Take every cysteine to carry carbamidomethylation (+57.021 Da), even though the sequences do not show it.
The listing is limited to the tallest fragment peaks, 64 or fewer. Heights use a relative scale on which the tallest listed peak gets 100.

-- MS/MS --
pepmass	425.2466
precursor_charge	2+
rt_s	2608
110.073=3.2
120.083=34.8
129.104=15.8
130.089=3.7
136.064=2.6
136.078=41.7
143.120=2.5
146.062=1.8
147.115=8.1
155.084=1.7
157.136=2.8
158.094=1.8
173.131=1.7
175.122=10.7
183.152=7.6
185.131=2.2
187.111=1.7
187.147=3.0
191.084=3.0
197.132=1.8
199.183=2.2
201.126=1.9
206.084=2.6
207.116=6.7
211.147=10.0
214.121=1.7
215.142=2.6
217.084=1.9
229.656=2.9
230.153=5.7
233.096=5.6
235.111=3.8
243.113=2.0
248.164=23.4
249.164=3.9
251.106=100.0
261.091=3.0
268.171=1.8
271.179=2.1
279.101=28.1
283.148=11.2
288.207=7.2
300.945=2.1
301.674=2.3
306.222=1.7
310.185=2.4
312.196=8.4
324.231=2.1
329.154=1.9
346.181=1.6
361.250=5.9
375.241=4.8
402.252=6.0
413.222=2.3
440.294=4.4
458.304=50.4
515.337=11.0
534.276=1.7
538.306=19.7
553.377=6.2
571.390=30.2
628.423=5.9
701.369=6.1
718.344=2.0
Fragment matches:
m/z 129.104: y1-H2O
m/z 130.089: y1-NH3
m/z 136.078: immonium Y
m/z 147.115: y1
m/z 183.152: int(LP-CO)
m/z 187.147: int(LT-CO)
m/z 197.132: int(LT-H2O)
m/z 211.147: int(LP)
m/z 215.142: int(LT)
m/z 229.656: y4++
m/z 230.153: y2-H2O
m/z 248.164: y2
m/z 251.106: a2
m/z 261.091: b2-H2O
m/z 279.101: b2
m/z 312.196: int(PLT)
m/z 324.231: int(LPL)
m/z 361.250: y3
m/z 440.294: y4-H2O
m/z 458.304: y4
m/z 553.377: y5-H2O
m/z 571.390: y5
Assignment: DYLPLTK [0.99]
Mods: none | Calculated mass: 848.4644 Da | Mass error: +16.8 ppm | Intensity explained: 65% | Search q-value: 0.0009 | Measured neutral mass: 848.479 Da | Residues the ladder does not order: D1-Y2

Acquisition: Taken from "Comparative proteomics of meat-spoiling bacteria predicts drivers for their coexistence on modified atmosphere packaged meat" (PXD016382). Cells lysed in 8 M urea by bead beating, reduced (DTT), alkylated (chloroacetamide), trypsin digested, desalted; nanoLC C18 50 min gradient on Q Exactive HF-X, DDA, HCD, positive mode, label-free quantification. Sample details: material: bacterial cells; medium: meat simulation medium; time: exponential growth phase. The enzyme used for digestion was trypsin. Recorded with HCD fragmentation (instrument: Q Exactive HF-X).